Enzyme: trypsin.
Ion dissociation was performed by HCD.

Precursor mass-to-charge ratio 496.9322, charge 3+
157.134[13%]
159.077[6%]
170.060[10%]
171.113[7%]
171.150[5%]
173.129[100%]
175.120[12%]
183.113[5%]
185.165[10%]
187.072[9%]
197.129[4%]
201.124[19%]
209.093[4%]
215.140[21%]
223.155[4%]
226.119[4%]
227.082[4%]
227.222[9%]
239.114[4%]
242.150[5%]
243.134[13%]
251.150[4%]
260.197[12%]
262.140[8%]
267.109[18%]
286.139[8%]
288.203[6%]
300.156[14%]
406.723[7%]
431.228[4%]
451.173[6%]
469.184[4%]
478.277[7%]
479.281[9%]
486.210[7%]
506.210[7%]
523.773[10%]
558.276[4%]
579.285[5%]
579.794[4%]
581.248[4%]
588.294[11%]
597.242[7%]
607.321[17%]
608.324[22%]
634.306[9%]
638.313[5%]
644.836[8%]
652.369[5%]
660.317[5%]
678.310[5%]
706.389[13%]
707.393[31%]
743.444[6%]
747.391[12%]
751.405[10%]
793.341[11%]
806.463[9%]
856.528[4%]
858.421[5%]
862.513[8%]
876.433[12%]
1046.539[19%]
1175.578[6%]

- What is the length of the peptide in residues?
  13 residues.

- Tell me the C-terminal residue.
  K, that is, lysine.

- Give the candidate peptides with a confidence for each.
  1. TVLEGLELKDEDK (very high, 99%)

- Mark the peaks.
  y2 262.140, y4 506.210, y5 634.306, y6 747.391, y7 876.433, y9 1046.539, y9(2+) 523.773, y10 1175.578, y10(2+) 588.294, y11(2+) 644.836, b2 201.124, y7-H2O 858.421, y10-H2O(2+) 579.285, b2-H2O 183.113, a2 173.129, internal LEG 300.156

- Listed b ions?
  b2.